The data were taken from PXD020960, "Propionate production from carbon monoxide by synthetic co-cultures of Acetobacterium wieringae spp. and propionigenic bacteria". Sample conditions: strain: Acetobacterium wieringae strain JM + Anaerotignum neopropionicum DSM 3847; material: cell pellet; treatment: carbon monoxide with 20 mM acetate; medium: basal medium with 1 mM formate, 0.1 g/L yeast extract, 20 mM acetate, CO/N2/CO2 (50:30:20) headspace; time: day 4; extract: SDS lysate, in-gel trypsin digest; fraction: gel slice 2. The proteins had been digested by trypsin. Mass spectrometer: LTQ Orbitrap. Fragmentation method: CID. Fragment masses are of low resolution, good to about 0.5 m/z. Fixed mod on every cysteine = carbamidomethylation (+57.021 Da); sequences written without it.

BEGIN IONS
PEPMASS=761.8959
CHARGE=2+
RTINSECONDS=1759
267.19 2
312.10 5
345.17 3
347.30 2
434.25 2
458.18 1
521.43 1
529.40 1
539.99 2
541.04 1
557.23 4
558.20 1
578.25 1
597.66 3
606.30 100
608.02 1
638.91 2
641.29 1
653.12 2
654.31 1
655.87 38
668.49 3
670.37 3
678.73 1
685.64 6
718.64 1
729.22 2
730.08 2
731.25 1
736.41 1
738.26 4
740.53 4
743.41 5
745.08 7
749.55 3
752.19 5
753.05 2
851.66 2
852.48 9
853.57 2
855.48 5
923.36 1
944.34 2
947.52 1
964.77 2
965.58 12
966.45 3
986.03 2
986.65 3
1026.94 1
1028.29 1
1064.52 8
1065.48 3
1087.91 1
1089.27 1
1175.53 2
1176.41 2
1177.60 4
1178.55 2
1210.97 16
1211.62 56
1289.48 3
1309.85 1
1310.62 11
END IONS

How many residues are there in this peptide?
13 residues long.

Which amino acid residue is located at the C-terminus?
Lysine [K].

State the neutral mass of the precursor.
1521.777 Da; that is (m/z − 1.00728) times 2.

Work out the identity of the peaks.
855.48 is y7 | 986.65 is y8 | 1211.62 is y10 | 606.30 is y10 2+ | 1310.62 is y11 | 655.87 is y11 2+ | 312.10 is b3 | 668.49 is b6 | 1289.48 is b11 | 738.26 is b7-NH3

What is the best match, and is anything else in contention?
VIVPQMSYEEISK
Est. probability: 0.95

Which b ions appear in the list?
b3, b6 and b11.